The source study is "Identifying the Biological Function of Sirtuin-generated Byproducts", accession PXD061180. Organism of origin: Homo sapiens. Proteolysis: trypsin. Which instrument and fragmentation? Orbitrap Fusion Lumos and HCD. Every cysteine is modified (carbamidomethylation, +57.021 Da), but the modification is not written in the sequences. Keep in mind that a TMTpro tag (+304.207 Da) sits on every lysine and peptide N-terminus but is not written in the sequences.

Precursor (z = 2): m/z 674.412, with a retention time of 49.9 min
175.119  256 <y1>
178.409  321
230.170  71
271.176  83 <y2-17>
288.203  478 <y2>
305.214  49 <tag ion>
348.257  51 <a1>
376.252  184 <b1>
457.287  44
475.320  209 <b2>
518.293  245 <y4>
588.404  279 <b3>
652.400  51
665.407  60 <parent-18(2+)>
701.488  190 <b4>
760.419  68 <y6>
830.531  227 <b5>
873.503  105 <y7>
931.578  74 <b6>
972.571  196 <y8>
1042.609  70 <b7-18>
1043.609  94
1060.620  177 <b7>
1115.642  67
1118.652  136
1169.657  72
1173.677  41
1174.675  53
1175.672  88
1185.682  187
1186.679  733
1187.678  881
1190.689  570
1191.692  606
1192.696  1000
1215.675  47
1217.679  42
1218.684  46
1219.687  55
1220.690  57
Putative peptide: AVILETELR (very high, 99%)
Modified residues: only the fixed ones | Formula: C54[13C]7H107N13[15N]2O18 | Explained intensity: 36% | Cleavages seen: 8 of 8 | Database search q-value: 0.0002 | Protein match: Glucocorticoid modulatory element-binding protein 1 (GMEB1, Q9Y692) | Protein positions: 539-547 | Organism: Homo sapiens | Measured neutral mass: 1346.809 Da | Order not shown by the fragments: none